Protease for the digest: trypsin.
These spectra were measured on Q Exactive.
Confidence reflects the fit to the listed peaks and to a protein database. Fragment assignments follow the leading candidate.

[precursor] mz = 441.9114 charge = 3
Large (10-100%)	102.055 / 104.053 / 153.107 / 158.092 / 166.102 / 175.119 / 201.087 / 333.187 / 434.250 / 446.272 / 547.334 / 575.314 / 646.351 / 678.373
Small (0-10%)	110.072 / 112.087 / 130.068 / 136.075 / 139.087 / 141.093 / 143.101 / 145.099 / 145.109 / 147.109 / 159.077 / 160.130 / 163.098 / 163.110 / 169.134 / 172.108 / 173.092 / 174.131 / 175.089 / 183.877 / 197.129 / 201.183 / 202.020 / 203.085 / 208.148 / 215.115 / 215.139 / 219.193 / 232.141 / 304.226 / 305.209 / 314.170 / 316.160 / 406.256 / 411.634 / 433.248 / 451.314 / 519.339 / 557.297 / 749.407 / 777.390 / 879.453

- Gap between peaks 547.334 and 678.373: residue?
  The separation is 131.039, consistent with methionine (M) at residue mass 131.040.

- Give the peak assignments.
  imm(E) 102.055, imm(M) 104.053, imm(R-NH3) 112.087, y1-NH3 158.092, internal-TG 159.077, internal-AE-CO 173.092, internal-MA-CO 175.089, y1 175.119, internal-LT-H2O 197.129, internal-AE 201.087, internal-MA 203.085, y2-NH3 215.115, internal-LT 215.139, y2 232.141, internal-AEL 314.170, y3-NH3 316.160, y3 333.187, a1 406.256, b1 434.250, y4 446.272, a2 519.339, b2 547.334, y5-H2O 557.297, y5 575.314, y6 646.351, b3 678.373, b4 749.407, y7 777.390

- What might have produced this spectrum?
  (itraq8)-EIMAELTGR, 99%

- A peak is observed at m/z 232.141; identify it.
  The ion y2 accounts for m/z 232.141: the last 2 residues (GR), charge 1+.

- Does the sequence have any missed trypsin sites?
  No.

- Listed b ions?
  b1, b2, b3 and b4.